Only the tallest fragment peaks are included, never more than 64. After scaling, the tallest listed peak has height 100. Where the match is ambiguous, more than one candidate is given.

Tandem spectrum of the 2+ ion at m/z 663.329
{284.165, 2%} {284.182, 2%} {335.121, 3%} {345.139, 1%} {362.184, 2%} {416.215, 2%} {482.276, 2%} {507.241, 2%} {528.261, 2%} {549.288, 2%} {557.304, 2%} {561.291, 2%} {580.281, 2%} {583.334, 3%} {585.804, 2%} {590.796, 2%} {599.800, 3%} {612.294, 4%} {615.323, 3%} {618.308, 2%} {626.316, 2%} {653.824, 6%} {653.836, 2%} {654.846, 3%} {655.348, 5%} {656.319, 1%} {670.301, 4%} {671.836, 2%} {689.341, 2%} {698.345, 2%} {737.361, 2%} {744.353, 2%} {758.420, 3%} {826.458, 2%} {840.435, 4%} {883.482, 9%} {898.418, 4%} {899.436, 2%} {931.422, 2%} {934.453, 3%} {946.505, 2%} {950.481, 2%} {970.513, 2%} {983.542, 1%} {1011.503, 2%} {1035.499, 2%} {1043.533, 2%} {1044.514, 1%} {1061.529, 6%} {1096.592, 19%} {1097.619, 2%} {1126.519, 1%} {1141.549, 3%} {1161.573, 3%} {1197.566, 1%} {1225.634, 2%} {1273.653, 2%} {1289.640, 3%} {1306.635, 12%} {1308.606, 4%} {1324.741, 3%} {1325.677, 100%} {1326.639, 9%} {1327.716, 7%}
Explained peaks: 482.28 = y4, 758.42 = y6, 946.51 = y8, 1043.53 = y9-H2O, 1044.51 = y9-NH3, 1061.53 = y9
Suggested sequence: YTDTSYIHPTK
Confidence in the match: probable, 90%
Modified residues: none | Matched intensity: 6% | Backbone bonds with an ion: 4 of 10 | Residues whose order the peaks leave open: Y1-T2, T4-S5, Y6-I7, H8-K11

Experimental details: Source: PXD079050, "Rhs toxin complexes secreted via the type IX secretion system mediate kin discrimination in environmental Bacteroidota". The sample is from Chryseobacterium nematophagum. The sample: material: culture supernatant (secreted proteins); genotype: wild type; time: overnight culture; extract: TCA precipitation. Digest: trypsin. Instrument used: timsTOF HT.